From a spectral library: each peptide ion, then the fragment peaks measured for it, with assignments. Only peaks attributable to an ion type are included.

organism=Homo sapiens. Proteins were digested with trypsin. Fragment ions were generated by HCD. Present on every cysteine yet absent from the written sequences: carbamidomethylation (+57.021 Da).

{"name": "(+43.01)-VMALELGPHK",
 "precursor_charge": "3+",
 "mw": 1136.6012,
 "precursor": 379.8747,
 "mz": [110.071,129.102,130.086,147.113,157.134,185.129,215.139,235.119,243.134,266.161,274.121,284.172,292.141,314.171,345.159,420.236,438.246,458.243,551.330,587.286,662.362,680.373,793.457,864.494],
 "abundance": [25,33,24,32,55,26,19,33,12,22,68,47,32,14,100,14,95,26,61,12,28,48,40,15],
 "label": ["imm. H","y1-H2O","y1-NH3","y1","internal-AL-CO","internal-AL","internal-LE-CO","internal-PH","internal-LE","y2-H2O","b2","y2","internal-GPH","internal-ALE","b3","y4-H2O","y4","b4","y5","b5","y6-H2O","y6","y7","y8"]}
Confidence: high, 99%

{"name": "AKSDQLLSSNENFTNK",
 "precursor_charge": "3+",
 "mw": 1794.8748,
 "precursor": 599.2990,
 "mz": [120.081,129.103,147.113,173.092,261.156,331.125,362.204,444.210,509.271,530.257,623.316,626.312,643.340,752.359,756.425,866.401,953.434,1023.443,1040.465],
 "abundance": [24,100,25,25,31,25,38,23,21,39,35,19,95,24,18,24,25,18,64],
 "label": ["imm. F","y1-H2O","y1","y3-NH3(2+)","y2","internal-SDQ","y3","internal-SDQL","y4","b5","y5","b6-NH3","b6","y6","b7","y7","y8","y9-NH3","y9"]}
Confidence: high, 99%

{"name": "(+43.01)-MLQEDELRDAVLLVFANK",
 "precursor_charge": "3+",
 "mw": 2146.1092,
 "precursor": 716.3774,
 "mz": [104.053,120.081,129.103,147.059,147.113,175.054,242.150,261.156,288.138,332.194,479.262,578.331,691.417,801.947,804.498,866.469,921.987,930.498,987.039,1244.559,1343.624],
 "abundance": [51,55,31,50,19,100,18,36,27,30,58,44,37,21,37,47,32,54,46,22,14],
 "label": ["imm. M","imm. F","y1-H2O","a1","y1","b1","internal-LQ","y2","b2","y3","y4","y5","y6","y14(2+)","y7","y15(2+)","y16-NH3(2+)","y16(2+)","y17(2+)","b10","b11"]}
Confidence: high, 99%